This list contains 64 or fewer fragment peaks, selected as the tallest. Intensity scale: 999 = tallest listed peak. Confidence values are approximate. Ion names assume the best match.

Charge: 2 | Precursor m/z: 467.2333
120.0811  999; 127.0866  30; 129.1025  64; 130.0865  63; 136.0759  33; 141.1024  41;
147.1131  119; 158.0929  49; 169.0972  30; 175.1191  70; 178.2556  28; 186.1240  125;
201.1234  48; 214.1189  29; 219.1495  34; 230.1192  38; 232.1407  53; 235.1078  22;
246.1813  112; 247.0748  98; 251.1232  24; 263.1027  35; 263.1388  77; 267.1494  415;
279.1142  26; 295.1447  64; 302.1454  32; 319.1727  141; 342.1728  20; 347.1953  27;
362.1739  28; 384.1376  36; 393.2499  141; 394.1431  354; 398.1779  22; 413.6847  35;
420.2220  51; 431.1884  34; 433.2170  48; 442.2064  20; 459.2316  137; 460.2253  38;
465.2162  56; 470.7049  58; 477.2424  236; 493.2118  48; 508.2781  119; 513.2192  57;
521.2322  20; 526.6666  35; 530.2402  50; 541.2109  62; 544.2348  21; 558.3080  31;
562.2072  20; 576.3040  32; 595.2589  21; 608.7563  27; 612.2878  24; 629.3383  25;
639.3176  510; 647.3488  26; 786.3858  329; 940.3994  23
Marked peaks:
mz,ion
147.1131,y1 +K
246.1813,y2 +V
393.2499,y3 +F
508.2781,y4 +D
639.3176,y5 +M
786.3858,y6 +F
295.1447,b2 +FF
541.2109,b4 +MD
129.1025,y1-H2O
130.0865,y1-NH3
267.1494,a2
513.2192,a4
235.1078,internal DF-CO
247.0748,internal MD
251.1232,internal FM-CO
263.1027,internal DF
279.1142,internal FM
362.1739,internal DFV
394.1431,internal FMD
493.2118,internal MDFV
120.0811,immonium F
Best hit: FFMDFVK [99%]
Modifications: none
Calculated monoisotopic mass: 932.4466 Da
Precursor error: +5.8 ppm
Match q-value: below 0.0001

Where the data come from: Sample organism: Moorella thermoacetica ATCC 39073. The sample: strain: ATCC 39073. Protease used: trypsin. How were the spectra acquired? On Orbitrap Fusion Lumos, using HCD.